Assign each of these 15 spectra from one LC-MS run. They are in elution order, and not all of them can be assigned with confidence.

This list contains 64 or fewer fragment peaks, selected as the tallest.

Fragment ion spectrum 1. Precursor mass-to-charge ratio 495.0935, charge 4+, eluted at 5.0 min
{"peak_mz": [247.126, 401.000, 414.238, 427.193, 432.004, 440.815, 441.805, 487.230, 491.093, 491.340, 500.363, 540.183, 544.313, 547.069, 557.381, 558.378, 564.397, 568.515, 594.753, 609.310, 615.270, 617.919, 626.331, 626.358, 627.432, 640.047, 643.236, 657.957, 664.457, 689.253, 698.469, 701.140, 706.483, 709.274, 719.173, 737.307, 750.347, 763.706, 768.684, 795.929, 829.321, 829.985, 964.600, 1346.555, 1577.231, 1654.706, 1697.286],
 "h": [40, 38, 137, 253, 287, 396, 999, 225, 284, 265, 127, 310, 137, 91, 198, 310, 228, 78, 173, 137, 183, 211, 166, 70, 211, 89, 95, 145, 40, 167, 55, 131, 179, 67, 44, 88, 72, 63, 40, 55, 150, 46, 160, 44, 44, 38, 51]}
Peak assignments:
500.363: y_8++
557.381: y_10++ +GG
706.483: y_13++ +VAK
627.432: y_17+++
617.919: b_12++
Likeliest peptide: PVKKLVAKGGKKKKQVLK, 90%

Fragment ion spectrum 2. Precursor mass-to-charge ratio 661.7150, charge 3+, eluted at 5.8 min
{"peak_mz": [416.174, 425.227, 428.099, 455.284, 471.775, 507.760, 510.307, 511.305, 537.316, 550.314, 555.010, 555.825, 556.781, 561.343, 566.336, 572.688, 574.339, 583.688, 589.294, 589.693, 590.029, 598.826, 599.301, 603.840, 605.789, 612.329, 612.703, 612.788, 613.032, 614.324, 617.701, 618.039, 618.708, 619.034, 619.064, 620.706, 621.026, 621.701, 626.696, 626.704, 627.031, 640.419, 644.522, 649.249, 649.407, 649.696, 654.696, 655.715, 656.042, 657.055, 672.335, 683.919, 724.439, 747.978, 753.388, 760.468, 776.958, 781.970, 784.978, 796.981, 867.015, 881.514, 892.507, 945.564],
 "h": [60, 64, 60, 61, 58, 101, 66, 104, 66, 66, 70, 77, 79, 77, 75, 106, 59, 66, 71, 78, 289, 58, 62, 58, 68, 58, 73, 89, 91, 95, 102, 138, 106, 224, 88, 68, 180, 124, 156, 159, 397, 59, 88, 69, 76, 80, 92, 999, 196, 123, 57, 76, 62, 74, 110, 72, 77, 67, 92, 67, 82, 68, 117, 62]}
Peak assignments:
760.468: y_7+
784.978: y_15++
612.329: b_12++
881.514: b_17-NH3++
655.715: prec-H2O+++
656.042: prec-NH3+++
Likeliest peptide: ESPTPKAKKAANAKKDLVS, 60%; or anything else, 40%

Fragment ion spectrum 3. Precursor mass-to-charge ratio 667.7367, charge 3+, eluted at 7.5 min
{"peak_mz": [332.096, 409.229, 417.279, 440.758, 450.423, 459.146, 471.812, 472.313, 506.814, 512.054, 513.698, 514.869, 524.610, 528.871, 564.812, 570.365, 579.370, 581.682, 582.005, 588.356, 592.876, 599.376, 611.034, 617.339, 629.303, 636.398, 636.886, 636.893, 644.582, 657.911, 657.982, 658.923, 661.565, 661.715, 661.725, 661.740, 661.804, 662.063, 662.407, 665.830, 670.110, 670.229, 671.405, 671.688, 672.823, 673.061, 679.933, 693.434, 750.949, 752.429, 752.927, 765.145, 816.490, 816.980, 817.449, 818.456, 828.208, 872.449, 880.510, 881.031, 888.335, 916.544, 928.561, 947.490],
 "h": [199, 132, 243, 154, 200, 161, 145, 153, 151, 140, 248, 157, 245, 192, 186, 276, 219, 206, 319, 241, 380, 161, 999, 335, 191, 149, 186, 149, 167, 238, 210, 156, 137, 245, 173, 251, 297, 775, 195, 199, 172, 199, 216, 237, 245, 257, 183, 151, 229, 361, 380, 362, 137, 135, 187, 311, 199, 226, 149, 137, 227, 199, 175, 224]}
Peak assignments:
617.339: y_5+
817.449: y_7+ +SI
409.229: y_7++
752.429: y_13++
816.490: y_14++ +K
880.510: y_15++ +K
611.034: y_16+++ +A
599.376: b_6+
471.812: b_9++ +KKS
592.876: b_11++ +LE
636.398: b_12++ +S
564.812: y_10-H2O++
661.725: prec-H2O+++
662.063: prec-NH3+++
472.313: b_9++ isotope
752.927: y_13++ isotope
Likeliest peptide: VAAKKTKKSLESINSRLQ, 90%

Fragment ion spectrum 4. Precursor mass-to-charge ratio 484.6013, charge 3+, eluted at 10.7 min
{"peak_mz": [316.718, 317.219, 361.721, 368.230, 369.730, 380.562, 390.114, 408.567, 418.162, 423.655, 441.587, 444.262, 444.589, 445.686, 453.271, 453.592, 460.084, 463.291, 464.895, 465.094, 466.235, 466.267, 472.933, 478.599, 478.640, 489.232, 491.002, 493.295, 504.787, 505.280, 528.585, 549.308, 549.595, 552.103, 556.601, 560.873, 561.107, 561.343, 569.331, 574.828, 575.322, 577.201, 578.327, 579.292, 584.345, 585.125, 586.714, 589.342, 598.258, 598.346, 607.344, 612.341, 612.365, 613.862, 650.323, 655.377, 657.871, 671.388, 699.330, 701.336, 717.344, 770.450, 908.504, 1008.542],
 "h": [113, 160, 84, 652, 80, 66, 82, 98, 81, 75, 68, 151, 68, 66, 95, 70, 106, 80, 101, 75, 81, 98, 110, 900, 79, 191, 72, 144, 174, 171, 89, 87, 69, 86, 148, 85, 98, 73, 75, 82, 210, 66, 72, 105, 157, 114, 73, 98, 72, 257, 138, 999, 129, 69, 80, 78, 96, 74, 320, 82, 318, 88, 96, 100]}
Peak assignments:
466.267: y_4+
368.230: y_6++ +LR
1008.542: y_9+ +TGD
612.341: y_11++ +SK
441.587: y_12+++ +V
717.344: b_7+
607.344: b_11++
699.330: b_7-H2O+
549.308: b_10-NH3++
598.346: b_11-H2O++
478.599: prec-H2O+++
Likeliest peptide: EVSKTGDLRKVYG, 90%

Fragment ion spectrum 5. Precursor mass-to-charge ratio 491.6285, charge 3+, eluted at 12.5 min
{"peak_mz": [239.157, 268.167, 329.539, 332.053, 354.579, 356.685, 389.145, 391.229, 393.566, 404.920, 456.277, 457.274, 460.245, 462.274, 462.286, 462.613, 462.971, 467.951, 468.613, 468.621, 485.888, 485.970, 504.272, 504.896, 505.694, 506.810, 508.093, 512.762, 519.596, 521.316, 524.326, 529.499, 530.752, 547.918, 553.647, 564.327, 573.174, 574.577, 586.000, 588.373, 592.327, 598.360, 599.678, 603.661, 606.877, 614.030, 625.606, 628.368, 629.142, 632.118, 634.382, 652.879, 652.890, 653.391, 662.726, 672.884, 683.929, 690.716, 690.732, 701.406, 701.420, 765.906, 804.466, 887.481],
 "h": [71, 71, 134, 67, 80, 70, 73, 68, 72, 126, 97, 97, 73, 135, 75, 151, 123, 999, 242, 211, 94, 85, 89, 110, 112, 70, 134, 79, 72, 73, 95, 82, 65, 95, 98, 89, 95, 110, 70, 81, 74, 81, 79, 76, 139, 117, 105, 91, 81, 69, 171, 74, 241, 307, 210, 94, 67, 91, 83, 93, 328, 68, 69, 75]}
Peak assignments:
268.167: y_4++
524.326: y_8++
588.373: y_9++ +K
652.890: y_10++ +E
701.420: y_11++ +P
467.951: y_11+++
653.391: y_10++ isotope
Likeliest peptide: APEKWVKVKYPK, 90%

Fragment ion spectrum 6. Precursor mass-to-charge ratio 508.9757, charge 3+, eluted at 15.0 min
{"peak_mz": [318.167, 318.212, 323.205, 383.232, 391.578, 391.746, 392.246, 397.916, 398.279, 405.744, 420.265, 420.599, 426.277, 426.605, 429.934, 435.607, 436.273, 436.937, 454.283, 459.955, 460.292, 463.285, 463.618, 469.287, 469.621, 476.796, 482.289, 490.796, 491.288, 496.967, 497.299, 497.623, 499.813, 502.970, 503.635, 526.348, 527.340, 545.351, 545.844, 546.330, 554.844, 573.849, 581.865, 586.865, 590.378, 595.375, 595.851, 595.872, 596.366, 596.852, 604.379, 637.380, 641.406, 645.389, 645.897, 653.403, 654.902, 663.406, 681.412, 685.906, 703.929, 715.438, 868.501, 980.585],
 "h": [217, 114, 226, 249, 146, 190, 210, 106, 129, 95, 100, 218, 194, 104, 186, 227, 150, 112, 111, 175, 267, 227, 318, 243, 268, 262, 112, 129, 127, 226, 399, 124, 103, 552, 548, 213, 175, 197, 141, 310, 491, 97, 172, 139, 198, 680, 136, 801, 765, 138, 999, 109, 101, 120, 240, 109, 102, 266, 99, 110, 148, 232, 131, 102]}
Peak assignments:
318.167: y_3+ +PTT
715.438: y_7+
526.348: b_4+
663.406: b_5+ +H
405.744: b_6++ +F
980.585: b_8+ +GI
490.796: b_8++
554.844: b_9++ +K
604.379: b_10++ +V
491.288: y_9-H2O++
645.389: b_5-H2O+
323.205: b_5-H2O++
482.289: b_8-NH3++
545.844: b_9-H2O++
546.330: b_9-NH3++
595.375: b_10-H2O++
595.872: b_10-NH3++
502.970: prec-H2O+++
398.279: internal GIKV
426.277: internal KVPT
Likeliest peptide: QLRKHFGIKVPTT, 99%

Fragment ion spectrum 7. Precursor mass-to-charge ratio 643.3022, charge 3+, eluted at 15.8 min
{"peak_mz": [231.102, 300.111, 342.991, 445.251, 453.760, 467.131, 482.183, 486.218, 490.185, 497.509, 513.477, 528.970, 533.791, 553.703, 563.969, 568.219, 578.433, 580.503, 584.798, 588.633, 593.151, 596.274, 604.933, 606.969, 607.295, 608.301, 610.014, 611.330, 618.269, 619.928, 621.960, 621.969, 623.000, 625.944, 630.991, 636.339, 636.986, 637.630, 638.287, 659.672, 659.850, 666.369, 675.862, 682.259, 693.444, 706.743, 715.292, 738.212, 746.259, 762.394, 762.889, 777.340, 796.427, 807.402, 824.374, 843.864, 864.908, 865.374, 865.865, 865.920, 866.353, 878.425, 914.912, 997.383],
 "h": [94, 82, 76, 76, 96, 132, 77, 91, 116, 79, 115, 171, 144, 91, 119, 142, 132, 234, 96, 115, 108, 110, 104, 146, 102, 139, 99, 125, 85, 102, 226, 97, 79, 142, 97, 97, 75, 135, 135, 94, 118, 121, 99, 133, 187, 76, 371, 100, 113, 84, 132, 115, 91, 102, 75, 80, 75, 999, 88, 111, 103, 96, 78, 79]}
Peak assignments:
715.292: y_6+
553.703: y_9++ +EDM[Oxidation]
682.259: y_11++ +QE
865.374: y_14++ +IRP
914.912: y_15++ +V
693.444: b_6+
533.791: b_9++ +EED
607.295: b_10++ +M[Oxidation]
621.969: prec-CH4SO+++
637.630: prec-NH3+++
Likeliest peptide: VVIRPQEEDM[Oxidation]TDDLDH, 90%

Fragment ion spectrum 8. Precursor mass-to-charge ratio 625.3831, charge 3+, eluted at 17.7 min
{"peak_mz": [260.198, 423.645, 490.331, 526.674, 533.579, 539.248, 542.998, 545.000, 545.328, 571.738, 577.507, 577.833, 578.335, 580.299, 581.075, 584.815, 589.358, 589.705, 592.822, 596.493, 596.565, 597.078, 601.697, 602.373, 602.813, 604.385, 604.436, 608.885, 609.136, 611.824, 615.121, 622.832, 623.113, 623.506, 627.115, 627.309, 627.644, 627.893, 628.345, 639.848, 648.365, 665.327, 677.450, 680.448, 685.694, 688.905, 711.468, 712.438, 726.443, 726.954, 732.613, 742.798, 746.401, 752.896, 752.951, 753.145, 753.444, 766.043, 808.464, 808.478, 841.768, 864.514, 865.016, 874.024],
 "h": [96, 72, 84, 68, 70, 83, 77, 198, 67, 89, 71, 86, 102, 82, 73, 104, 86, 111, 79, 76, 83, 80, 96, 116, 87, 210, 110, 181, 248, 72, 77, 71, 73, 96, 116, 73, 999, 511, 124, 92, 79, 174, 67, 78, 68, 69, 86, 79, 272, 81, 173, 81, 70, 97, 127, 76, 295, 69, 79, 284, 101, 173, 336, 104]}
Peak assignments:
260.198: y_2+ +LK
688.905: y_12++
752.951: y_13++ +K
545.000: y_14+++ +K
577.833: b_11++
726.443: b_14++ +LIA
864.514: b_16++ +YL
808.478: y_14-NH3++
865.016: y_15-NH3++
578.335: b_11++ isotope
Likeliest peptide: AGIKKKGERADLIAYLK, 90%

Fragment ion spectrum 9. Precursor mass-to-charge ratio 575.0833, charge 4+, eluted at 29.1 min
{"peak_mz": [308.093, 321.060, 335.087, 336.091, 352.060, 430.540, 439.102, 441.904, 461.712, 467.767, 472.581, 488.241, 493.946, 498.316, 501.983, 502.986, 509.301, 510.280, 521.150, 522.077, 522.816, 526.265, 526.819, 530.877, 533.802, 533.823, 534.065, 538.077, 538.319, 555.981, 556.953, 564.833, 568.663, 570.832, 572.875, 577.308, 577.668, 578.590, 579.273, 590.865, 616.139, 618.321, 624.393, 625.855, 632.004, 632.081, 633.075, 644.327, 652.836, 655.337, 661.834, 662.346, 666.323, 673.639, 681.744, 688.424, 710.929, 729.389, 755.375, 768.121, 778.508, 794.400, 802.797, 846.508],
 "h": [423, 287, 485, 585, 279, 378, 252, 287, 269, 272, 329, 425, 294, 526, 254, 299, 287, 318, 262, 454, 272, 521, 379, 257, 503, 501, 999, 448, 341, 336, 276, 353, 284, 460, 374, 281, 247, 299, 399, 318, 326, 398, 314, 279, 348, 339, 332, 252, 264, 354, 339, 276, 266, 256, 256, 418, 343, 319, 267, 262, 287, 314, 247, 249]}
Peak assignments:
688.424: y_12++
501.983: y_13+++ +K
794.400: b_6+
526.265: b_8++ +KE
618.321: b_10++ +IA
661.834: b_11++ +S
652.836: b_11-H2O++
570.832: prec-NH3++++
Likeliest peptide: PRPEQWKEIASVVKKKNLF, 90%

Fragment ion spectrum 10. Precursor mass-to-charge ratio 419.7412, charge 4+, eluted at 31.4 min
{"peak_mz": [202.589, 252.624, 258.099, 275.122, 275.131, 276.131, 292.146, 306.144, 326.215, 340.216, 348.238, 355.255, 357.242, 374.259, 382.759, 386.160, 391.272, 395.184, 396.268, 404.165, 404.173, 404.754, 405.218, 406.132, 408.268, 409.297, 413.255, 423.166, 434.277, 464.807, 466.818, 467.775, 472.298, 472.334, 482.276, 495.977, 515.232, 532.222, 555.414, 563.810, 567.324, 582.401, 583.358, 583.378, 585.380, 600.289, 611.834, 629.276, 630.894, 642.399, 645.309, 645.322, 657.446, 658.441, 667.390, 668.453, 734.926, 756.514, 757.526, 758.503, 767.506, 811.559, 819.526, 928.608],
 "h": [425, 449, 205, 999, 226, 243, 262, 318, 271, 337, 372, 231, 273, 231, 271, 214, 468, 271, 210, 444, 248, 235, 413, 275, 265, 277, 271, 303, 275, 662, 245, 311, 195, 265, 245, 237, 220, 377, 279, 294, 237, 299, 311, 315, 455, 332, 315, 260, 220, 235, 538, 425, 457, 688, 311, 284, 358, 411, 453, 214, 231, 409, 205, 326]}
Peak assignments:
657.446: y_6+
756.514: y_7+ +V
275.122: b_2+ +HH
404.165: b_3+ +E
202.589: b_3++
532.222: b_4+ +Q
645.309: b_5+ +L
434.277: y_8-NH3++
386.160: b_3-H2O+
258.099: b_4-NH3++
Likeliest peptide: HHEQLFQVARKLLG, 90%

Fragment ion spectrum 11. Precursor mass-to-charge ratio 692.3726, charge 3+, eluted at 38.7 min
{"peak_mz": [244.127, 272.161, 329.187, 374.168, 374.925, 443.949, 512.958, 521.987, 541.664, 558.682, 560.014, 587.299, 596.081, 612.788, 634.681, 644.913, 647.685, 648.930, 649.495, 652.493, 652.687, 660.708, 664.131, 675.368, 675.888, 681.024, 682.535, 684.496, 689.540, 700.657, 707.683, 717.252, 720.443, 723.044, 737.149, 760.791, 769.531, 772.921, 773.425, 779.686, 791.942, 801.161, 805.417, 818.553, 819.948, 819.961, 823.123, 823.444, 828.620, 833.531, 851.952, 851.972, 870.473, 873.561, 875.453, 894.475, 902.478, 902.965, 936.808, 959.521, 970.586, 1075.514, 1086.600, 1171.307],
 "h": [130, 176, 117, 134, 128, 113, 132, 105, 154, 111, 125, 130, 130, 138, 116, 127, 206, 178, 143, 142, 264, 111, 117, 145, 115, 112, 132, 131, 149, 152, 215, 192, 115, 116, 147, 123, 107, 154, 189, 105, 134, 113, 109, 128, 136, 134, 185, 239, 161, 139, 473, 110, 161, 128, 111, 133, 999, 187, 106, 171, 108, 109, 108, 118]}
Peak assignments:
244.127: y_2+ +PQ
720.443: y_6+
833.531: y_7+ +L
970.586: y_8+ +H
772.921: y_13++
823.444: y_14++ +T
851.952: y_15++ +G
902.478: y_16++ +T
272.161: b_3+ +TGL
870.473: y_16-CH4SO++
612.788: b_12-H2O++
374.168: internal TGTN
773.425: y_13++ isotope
Likeliest peptide: TGLTGTNVM[Oxidation]DVHLLILHPQ, 90%

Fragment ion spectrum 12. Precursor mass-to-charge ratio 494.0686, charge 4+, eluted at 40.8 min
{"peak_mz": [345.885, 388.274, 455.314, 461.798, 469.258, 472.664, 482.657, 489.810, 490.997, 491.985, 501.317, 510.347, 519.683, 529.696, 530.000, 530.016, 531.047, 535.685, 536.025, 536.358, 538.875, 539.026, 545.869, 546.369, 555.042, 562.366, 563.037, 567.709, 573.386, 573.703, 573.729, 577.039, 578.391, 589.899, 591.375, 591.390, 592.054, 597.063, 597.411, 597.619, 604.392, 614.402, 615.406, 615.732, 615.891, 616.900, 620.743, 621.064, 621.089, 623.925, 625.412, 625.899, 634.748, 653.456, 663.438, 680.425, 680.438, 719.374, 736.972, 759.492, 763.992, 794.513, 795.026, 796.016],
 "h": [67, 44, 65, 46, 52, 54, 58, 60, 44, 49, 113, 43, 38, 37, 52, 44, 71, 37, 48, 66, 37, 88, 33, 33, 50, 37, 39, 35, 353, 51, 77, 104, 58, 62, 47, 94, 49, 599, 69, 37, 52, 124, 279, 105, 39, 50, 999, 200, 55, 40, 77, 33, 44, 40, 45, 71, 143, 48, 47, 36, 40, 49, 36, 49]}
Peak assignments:
501.317: y_4+
614.402: y_5+ +L
535.685: y_14+++
573.386: y_15+++ +L
597.063: y_16+++ +A
620.743: y_17+++ +A
345.885: b_10+++
680.438: b_13++ +PVK
736.972: b_14++ +L
794.513: y_14-NH3++
489.810: prec-NH3++++
Likeliest peptide: [Acetyl]-AAALARLGLRPVKLVRVQ, 90%

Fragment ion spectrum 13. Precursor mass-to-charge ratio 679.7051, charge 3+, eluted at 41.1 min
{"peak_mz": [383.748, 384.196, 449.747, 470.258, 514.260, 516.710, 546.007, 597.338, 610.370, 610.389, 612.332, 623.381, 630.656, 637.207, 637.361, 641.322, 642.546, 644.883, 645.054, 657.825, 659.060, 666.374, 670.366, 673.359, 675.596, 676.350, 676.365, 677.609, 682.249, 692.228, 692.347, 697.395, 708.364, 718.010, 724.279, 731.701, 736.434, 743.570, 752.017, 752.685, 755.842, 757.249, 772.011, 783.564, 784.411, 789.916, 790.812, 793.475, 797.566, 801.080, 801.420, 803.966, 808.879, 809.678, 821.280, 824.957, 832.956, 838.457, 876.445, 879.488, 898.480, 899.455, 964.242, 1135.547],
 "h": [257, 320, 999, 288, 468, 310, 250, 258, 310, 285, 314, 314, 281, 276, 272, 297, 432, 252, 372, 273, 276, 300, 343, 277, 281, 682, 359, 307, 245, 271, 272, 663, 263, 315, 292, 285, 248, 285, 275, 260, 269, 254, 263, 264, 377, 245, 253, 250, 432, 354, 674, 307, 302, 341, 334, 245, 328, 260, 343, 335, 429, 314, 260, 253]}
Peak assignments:
673.359: y_5+
801.420: y_6+ +Q
898.480: y_7+ +P
449.747: y_7++
514.260: y_8++ +E
470.258: b_4+
697.395: b_6+ +QV
784.411: y_6-NH3+
879.488: b_8-H2O+
Likeliest peptide: [Acetyl]-AKVEQVLSLEPQHELKF, 90%

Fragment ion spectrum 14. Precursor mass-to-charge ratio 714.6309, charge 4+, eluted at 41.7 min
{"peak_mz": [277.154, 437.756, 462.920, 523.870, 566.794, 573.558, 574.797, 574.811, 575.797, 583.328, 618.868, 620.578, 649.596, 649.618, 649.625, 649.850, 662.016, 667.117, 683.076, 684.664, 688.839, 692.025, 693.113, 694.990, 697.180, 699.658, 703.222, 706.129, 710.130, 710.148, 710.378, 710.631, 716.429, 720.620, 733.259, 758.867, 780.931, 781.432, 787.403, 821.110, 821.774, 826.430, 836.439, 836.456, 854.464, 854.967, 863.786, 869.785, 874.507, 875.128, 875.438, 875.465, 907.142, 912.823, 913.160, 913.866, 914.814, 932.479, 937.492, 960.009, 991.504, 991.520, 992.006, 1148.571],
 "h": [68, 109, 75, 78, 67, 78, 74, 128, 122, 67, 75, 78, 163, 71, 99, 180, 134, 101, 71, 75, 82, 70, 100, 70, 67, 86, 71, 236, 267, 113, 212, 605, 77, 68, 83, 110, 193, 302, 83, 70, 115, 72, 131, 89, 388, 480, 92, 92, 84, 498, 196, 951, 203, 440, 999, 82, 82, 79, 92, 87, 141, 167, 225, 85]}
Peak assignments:
836.439: y_6+
937.492: y_7+ +T
1148.571: y_9+ +PN
574.797: y_9++
991.504: y_16++
914.814: y_22+++
277.154: b_2+ +LY
874.507: b_7+
437.756: b_7++
780.931: b_13++
854.464: b_14++ +F
960.009: b_16++ +PN
875.128: b_21+++
912.823: b_22+++ +L
710.130: prec-H2O++++
710.378: prec-NH3++++
710.631: prec-NH3++++ isotope
781.432: b_13++ isotope
854.967: b_14++ isotope
875.465: b_21+++ isotope
913.160: b_22+++ isotope
992.006: y_16++ isotope
Likeliest peptide: LYKQVLEPSFRQAFPNTNRWFLT, 90%

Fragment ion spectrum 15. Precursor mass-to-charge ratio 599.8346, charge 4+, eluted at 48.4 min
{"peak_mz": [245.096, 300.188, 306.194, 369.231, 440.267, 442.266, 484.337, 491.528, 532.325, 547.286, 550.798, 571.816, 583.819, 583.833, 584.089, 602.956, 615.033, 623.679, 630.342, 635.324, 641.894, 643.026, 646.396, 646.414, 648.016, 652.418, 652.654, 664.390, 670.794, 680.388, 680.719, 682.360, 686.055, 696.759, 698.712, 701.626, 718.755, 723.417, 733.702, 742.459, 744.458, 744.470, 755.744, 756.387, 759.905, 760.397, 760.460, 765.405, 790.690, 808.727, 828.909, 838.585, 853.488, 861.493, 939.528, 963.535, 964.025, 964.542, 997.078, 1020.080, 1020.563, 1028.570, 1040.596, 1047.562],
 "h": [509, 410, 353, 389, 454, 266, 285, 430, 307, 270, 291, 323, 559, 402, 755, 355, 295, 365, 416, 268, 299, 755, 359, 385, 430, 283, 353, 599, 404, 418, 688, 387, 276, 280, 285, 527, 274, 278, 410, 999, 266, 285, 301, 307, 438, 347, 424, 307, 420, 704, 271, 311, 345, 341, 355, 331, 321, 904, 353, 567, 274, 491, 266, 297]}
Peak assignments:
532.325: y_4+
742.459: y_6+ +PI
440.267: y_7++ +H
760.460: y_13++
853.488: y_14++ +W
623.679: y_15+++ +Y
963.535: y_16++ +G
1020.080: y_17++ +L
680.388: y_17+++
245.096: b_2+ +PM[Oxidation]
755.744: b_19+++
583.833: prec-CH4SO++++
584.089: prec-CH4SO++++ isotope
680.719: y_17+++ isotope
Likeliest peptide: PM[Oxidation]ILGYWNVRGLTHPIRMLL, 99%

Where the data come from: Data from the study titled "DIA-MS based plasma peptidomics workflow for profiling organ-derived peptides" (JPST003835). Derived from Mus musculus. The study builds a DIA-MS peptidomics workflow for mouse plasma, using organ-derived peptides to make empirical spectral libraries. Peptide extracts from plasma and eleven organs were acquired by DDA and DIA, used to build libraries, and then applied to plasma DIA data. Recorded for this sample: material: liver; extract: endogenous peptide extract. These are peptides measured without any protease digest. MS instrument: timsTOF HT.